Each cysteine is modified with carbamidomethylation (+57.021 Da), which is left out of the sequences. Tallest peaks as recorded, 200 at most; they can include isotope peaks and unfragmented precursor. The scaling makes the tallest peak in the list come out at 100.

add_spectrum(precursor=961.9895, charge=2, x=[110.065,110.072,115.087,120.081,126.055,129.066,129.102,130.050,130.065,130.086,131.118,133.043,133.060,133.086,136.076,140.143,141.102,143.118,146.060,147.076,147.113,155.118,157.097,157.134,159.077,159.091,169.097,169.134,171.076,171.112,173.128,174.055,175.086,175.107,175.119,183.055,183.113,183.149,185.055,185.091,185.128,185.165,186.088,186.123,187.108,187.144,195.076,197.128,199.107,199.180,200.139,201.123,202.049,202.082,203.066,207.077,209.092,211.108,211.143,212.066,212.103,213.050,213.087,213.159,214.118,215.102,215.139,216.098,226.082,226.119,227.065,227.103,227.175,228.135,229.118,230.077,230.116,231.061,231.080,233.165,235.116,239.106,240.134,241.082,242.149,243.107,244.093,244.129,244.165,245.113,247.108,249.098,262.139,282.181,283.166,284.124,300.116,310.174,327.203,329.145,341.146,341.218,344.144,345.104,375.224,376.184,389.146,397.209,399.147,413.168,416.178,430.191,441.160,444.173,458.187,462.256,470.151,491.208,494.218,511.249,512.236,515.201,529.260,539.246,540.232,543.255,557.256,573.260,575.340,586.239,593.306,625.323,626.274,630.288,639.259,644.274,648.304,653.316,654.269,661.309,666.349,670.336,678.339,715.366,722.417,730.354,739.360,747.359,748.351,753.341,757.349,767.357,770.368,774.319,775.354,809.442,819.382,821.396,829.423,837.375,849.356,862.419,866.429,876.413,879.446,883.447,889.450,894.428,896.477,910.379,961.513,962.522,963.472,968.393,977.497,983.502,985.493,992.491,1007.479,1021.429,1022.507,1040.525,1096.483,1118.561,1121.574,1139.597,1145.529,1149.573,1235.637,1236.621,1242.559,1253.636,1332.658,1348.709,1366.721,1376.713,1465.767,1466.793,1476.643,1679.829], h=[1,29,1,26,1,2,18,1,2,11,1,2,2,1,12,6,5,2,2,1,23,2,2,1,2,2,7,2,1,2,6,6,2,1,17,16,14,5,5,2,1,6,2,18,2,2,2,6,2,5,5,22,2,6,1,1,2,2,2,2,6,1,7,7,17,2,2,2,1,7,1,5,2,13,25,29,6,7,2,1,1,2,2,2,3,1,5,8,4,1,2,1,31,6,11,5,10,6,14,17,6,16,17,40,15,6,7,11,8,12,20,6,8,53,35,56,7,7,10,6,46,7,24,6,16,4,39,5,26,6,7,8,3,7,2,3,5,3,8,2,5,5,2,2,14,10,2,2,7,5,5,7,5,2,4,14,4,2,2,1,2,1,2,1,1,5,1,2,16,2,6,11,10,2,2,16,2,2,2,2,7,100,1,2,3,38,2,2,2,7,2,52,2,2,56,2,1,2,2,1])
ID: IDDNVLNVGSSSFLSLDK [secure]
Formula: C83H135N21O31
Calculated monoisotopic mass: 1921.9633 Da
Intensity explained: 60%
Bonds covered: 15 of 17
Order not shown by the fragments: I1-D2, S12-F13
Peak assignments:
y10: 1040.525
y4: 462.256
y13: 1366.721
int(DDNV): 444.173
y12: 1253.636
int(DDN): 345.104
b5: 557.256
y11: 1139.597
b4: 458.187
y2: 262.139
int(DN): 230.077
Imm-F: 120.081
y5: 575.340
b2: 229.118
a5: 529.260
y1: 147.113
a2: 201.123
y1-H2O: 129.102
int(NV-CO): 186.123
int(DNV): 329.145
b3: 344.144
int(NV): 214.118
y8: 896.477
b5-NH3: 540.232
y9: 983.502
y3: 375.224
int(NVL): 327.203
y7: 809.442
int(LN): 228.135
y1-NH3: 130.086
b4-NH3: 441.160
y2-H2O: 244.129
b7-NH3: 767.357
y10-H2O: 1022.507
int(DD): 231.061
y12-NH3: 1236.621
int(VL): 213.159
a4: 430.191
b5-H2O: 539.246
int(VL-CO): 185.165
int(DN-CO): 202.082
b6: 670.336
int(LN-CO): 200.139
b8: 883.447
y11-H2O: 1121.574
b6-NH3: 653.316
y12-H2O: 1235.637
b2-H2O: 211.108
int(VG): 157.097
int(DN) M+1: 231.080
b8-NH3: 866.429
y13-H2O: 1348.709
y8-NH3: 879.446
y2-NH3: 245.113
int(DD-CO): 203.066

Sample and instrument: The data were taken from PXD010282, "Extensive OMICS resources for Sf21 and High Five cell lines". The study's record names Spodoptera frugiperda and Trichoplusia ni. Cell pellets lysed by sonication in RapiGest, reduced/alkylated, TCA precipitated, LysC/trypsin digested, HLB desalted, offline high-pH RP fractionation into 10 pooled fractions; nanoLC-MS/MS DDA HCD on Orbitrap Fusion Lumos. Experimental condition: strain: Sf21; material: cells; extract: tryptic peptides, high pH reversed-phase prefractionated; method: MaxQuant Andromeda peak list, HCD FTMS. Protease: trypsin. Fragments with a clear isotope pattern were recalculated as singly charged ions.